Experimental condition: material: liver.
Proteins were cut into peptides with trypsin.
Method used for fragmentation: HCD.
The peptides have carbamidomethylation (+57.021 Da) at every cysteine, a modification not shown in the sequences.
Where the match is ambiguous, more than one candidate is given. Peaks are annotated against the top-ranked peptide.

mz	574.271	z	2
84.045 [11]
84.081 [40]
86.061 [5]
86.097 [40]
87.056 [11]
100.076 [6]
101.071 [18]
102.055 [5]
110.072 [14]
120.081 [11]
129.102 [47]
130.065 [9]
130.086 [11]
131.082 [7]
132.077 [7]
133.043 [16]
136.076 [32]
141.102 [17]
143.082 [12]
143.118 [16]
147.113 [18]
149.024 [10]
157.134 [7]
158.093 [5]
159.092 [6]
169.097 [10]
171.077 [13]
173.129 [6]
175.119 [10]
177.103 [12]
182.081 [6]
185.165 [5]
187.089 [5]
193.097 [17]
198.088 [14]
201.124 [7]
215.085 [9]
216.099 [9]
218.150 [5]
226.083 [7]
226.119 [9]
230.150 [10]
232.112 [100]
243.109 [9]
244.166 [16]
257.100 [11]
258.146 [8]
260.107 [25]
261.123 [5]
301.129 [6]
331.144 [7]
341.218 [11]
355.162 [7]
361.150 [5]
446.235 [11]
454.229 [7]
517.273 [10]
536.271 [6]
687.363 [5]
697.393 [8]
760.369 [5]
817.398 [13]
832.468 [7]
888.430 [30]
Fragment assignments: 147.113 y1 +K; 218.150 y2 +A; 446.235 y5 +GGN; 517.273 y6 +A; 760.369 y8 +GW; 817.398 y9 +G; 888.430 y10 +A; 260.107 b2 +CV; 331.144 b3 +A; 129.102 y1-H2O; 130.086 y1-NH3; 201.124 y2-NH3; 133.043 a1; 232.112 a2; 243.109 internal-GNA; 301.129 internal-GGW; 84.081 imm. K-NH3; 87.056 imm. N; 159.092 imm. W
Leading candidate: CVAGGWAGGNAK
Assignment confidence: secure, 99%
Next best: none
Chemical formula: C48H74N16O15S
Backbone bonds with an ion: 7 of 11
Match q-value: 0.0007
Neutral mass: 1146.527 Da
Order taken from the database: C1-V2, G5-W6, G8-N10